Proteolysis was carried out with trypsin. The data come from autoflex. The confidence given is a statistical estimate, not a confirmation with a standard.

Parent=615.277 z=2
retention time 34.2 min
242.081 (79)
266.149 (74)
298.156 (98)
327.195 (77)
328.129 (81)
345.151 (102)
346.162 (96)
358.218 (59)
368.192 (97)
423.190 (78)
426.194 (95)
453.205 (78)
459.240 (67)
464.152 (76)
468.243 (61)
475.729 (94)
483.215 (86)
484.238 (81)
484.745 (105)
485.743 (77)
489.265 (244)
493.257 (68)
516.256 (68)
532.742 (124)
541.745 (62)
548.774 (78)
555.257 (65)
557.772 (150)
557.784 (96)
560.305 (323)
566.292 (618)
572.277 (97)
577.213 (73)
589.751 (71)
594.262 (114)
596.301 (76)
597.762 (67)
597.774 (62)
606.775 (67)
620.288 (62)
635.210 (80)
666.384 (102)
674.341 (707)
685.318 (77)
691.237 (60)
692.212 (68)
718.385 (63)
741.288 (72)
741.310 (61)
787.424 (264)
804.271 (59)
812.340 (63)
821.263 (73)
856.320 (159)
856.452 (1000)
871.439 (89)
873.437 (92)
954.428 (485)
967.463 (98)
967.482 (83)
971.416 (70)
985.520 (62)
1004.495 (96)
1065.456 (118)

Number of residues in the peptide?
It contains 10 residues.

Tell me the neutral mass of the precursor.
That works out to 1228.539 Da: (m/z − 1.00728) × 2.

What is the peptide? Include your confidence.
FQS[+79.9663]LNADINK (near certain)

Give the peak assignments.
  345.15 b3-98
  489.27 y4
  532.74 y9-18(2+)
  541.75 y9(2+)
  560.31 y5
  566.29 precursor-98(2+)
  572.28 b5-98
  606.78 precursor-17(2+)
  674.34 y6
  741.29 b6
  787.42 y7
  856.32 b7
  856.45 y8-98
  871.44 b8-98
  954.43 y8
  1065.46 b9-18

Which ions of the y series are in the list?
y4, y5, y6, y7, y8 and y9.

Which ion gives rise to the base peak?
It is y8-98 at m/z 856.452: the last 8 residues (SLNADINK), charge 1+ after loss of phosphoric acid.

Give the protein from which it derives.
Leukocyte elastase inhibitor (SERPINB1, P30740), residues 70 to 79.